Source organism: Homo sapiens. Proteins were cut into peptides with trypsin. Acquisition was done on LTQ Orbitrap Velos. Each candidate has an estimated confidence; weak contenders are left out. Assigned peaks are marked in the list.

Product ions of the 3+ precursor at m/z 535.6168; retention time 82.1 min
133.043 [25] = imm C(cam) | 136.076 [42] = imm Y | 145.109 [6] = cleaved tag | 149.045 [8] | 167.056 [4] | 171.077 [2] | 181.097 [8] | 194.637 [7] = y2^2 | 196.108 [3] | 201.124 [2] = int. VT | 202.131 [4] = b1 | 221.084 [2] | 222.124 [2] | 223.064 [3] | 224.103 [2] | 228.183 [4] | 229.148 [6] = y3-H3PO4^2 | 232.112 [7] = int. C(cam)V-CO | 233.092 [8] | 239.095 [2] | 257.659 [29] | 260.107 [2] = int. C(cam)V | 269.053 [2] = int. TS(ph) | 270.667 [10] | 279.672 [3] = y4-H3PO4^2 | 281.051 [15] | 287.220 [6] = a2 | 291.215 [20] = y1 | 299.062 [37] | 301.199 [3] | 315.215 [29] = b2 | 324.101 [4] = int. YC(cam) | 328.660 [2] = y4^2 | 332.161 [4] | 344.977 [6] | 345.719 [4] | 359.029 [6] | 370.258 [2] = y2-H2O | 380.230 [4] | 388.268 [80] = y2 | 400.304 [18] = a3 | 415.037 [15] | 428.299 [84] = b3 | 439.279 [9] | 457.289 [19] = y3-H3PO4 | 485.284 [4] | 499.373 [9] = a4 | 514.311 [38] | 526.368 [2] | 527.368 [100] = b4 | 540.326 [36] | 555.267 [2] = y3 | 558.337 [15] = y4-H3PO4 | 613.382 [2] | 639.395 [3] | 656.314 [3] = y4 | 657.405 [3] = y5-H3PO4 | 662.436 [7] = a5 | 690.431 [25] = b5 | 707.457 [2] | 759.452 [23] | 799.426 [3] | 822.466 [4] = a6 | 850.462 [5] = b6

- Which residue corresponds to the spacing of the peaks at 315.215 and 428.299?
  Measured gap 113.084 versus residue mass 113.084: a match to leucine or isoleucine (L/I).

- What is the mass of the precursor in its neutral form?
  1603.829 Da, where the mass equals 3 times (m/z − 1.00728).

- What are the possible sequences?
  (itraq4)-GLIVYC(cam)VTS(ph)PK(itraq4)
How sure: 0.99

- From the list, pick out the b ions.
  b1, b2, b3, b4, b5 and b6.

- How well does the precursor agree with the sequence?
  The error is -0.2 ppm, given a calculated m/z of 535.6169.

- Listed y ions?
  y1, y2, y3 and y4.

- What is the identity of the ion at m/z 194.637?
  m/z 194.637: y2^2, the last 2 residues (PK), charge 2+.